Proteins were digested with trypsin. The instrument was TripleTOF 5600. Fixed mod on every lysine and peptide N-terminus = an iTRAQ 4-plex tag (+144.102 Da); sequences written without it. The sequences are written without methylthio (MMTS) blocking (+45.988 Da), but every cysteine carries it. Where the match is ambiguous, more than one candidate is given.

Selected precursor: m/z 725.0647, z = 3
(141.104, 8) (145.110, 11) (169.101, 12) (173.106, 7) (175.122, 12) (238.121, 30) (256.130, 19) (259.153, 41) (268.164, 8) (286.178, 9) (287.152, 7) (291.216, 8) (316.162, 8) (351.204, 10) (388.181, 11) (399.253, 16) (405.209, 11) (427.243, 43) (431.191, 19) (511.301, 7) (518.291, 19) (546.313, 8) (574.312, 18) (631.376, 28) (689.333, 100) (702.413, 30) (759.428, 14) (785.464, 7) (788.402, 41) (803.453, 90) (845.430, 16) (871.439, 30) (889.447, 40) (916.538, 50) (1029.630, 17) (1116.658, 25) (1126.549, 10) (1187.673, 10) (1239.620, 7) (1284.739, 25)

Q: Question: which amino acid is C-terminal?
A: Arginine (R)

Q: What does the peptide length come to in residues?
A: A total of 19 residues.

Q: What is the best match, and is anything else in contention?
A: NPAFDVTPASLITAIITER
Match probability: 99%

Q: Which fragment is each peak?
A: y1 at 175.122, y3 at 405.209, y4 at 518.291, y5 at 631.376, y6 at 702.413, y7 at 803.453, y8 at 916.538, y9 at 1029.630, y10 at 1116.658, y12 at 1284.739, b1 at 259.153, b3 at 427.243, b4 at 574.312, b5 at 689.333, b6 at 788.402, b7 at 889.447, y3-17 at 388.181, y7-18 at 785.464, b7-18 at 871.439, b10-18 at 1126.549, a3 at 399.253, a4 at 546.313, internal-PAS at 256.130, internal-ITA-18 at 268.164, internal-ITA at 286.178, internal-PAF at 316.162, internal-PAFD at 431.191, whole tag at 145.110

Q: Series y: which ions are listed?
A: y1, y3, y4, y5, y6, y7, y8, y9, y10 and y12.

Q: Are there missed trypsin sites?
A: Zero missed sites.

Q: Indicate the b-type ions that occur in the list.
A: b1, b3, b4, b5, b6 and b7.